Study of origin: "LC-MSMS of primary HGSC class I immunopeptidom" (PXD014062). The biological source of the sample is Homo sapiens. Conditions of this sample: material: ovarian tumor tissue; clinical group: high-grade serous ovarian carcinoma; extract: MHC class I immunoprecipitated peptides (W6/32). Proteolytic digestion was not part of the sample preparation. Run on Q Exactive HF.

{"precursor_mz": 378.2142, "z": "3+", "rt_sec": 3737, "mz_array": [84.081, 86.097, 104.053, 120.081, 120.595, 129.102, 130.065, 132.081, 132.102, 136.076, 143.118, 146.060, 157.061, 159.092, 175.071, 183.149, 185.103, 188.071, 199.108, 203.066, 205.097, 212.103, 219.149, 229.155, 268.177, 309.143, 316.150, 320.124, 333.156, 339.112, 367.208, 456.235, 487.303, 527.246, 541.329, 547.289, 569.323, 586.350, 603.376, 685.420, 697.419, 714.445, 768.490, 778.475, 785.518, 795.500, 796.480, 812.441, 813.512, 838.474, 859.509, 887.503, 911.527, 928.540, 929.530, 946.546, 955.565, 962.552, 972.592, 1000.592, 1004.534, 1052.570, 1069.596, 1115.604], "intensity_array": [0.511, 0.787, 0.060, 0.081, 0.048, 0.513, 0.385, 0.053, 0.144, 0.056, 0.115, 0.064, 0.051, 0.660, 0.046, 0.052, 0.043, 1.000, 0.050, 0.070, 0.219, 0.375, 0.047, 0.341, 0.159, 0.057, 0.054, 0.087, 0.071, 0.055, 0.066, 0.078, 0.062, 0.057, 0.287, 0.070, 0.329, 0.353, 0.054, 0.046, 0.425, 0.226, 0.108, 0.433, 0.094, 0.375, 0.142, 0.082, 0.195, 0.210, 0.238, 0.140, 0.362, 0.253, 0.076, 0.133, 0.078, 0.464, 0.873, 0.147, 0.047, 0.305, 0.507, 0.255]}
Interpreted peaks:
| m/z | ion |
|---|---|
| 86.097 | imm(L/I) |
| 159.092 | imm(W) |
| 84.081 | imm(K-NH3) |
| 697.419 | b6-NH3 |
| 795.500 | b7-H2O |
| 586.350 | b5 |
| 569.323 | b5-NH3 |
| 928.540 | b8 |
| 714.445 | b6 |
| 205.097 | y1 |
| 813.512 | b7 |
| 268.177 | b2-NH3 |
| 796.480 | b7-NH3 |
| 785.518 | a7 |
| 320.124 | y2 |
| 456.235 | b4-NH3 |
| 547.289 | y4 |
| 104.053 | imm(M) |
| 1004.534 | y8 |
Interpretation: KRMGLKVDW
Match probability: 99%
Formula: C51H85N15O12S
Mass error: -1.3 ppm
Share of listed intensity explained: 37%
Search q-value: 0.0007
Source protein: Leucine--tRNA ligase, cytoplasmic (LARS1, Q9P2J5)
Position in protein: 193-201
Organism: Homo sapiens